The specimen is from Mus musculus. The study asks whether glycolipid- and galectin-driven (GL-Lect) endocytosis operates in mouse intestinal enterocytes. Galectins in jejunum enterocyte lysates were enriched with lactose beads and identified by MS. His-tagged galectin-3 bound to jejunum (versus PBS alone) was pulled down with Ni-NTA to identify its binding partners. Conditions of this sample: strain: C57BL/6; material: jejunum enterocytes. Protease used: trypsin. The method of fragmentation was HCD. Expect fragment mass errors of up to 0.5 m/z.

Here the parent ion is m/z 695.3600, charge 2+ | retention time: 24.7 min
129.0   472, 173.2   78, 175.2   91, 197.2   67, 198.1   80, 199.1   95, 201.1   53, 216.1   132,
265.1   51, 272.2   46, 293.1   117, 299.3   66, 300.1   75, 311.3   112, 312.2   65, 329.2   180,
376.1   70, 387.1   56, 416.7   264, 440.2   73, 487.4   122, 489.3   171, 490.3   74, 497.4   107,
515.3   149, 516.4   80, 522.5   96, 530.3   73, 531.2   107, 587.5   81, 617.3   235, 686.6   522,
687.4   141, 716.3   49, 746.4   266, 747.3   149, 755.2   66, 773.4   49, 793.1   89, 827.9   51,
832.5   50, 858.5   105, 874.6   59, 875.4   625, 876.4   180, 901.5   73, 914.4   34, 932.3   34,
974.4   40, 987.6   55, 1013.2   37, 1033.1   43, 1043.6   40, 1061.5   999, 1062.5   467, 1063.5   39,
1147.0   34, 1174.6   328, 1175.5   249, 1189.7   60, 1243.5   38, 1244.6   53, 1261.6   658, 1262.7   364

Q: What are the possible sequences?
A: KSIWEEQINSR (0.99)

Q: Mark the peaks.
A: 175.2 = y1 +R, 376.1 = y3 +NS, 489.3 = y4 +I, 617.3 = y5 +Q, 746.4 = y6 +E, 875.4 = y7 +E, 1061.5 = y8 +W, 531.2 = y8++, 1174.6 = y9 +I, 1261.6 = y10 +S, 216.1 = b2 +KS, 329.2 = b3 +I, 515.3 = b4 +W, 773.4 = b6 +EE, 901.5 = b7 +Q, 300.1 = y5-H2O++, 1043.6 = y8-H2O, 1243.5 = y10-H2O, 1244.6 = y10-NH3, 198.1 = b2-H2O, 199.1 = b2-NH3, 311.3 = b3-H2O, 497.4 = b4-H2O, 487.4 = a4, 686.6 = prec-H2O++, 490.3 = y4 13C, 747.3 = y6 13C, 876.4 = y7 13C, 1062.5 = y8 13C, 1175.5 = y9 13C, 1262.7 = y10 13C

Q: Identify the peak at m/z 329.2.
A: At m/z 329.2: b3, corresponding to the first 3 residues (KSI), charge 1+.

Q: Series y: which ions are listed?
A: y1, y3, y4, y5, y6, y7, y8, y9 and y10.